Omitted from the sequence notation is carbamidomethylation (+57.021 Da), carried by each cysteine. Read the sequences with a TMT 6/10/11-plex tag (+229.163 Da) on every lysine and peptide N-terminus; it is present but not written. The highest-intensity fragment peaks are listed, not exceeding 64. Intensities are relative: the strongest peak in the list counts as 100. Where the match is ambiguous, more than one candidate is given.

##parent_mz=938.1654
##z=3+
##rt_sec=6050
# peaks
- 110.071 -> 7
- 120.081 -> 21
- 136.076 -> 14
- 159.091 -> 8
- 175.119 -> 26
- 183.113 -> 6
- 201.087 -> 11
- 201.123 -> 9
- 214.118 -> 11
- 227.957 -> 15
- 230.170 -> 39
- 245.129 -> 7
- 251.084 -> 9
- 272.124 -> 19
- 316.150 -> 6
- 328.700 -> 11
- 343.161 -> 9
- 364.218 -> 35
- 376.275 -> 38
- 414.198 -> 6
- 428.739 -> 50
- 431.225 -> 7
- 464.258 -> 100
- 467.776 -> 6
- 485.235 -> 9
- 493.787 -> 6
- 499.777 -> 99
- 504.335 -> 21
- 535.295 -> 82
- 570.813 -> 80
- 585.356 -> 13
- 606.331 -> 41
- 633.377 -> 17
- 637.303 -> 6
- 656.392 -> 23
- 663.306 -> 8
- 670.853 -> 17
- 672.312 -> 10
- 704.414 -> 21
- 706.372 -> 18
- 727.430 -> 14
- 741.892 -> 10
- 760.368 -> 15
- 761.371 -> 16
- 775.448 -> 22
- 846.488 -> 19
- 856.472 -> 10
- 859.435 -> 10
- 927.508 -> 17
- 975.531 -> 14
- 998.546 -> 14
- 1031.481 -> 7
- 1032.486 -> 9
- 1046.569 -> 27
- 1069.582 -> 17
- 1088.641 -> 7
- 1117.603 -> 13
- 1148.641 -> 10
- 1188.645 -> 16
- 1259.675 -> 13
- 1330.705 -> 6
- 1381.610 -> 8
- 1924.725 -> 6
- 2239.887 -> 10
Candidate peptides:
1. AAAAAAAEAAAAAEAAAAAAAEAAAEQK (confident, 99%)
Bond coverage: 19 of 27
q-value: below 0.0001
Measured neutral mass: 2811.474 Da
Order not fixed by the main ion series: A1-A5, A12-A16
Fragment matches:
| m/z | ion |
|---|---|
| 214.118 | internal AAA |
| 230.170 | whole tag |
| 272.124 | internal AAE |
| 343.161 | internal AAAE |
| 376.275 | y1 |
| 504.335 | y2 |
| 585.356 | b5 |
| 633.377 | y3 |
| 656.392 | b6 |
| 704.414 | y4 |
| 727.430 | b7 |
| 775.448 | y5 |
| 846.488 | y6 |
| 856.472 | b8 |
| 927.508 | b9 |
| 975.531 | y7 |
| 998.546 | b10 |
| 1046.569 | y8 |
| 1069.582 | b11 |
| 1117.603 | y9 |
| 1188.645 | y10 |
| 1259.675 | y11 |
| 1330.705 | y12 |

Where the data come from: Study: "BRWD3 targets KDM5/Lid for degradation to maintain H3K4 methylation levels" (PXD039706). Organism(s): Drosophila melanogaster. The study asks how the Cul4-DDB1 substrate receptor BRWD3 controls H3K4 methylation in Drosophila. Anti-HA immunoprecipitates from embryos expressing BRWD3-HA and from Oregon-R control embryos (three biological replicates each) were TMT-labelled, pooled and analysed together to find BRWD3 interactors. Sample details: material: embryos; time: 18-24 h after egg laying; extract: anti-HA immunoprecipitation; mixed conditions: BRWD3-HA IP and Oregon-R control IP, 3 replicates each. Proteolysis: trypsin. Measured on Orbitrap Fusion (HCD).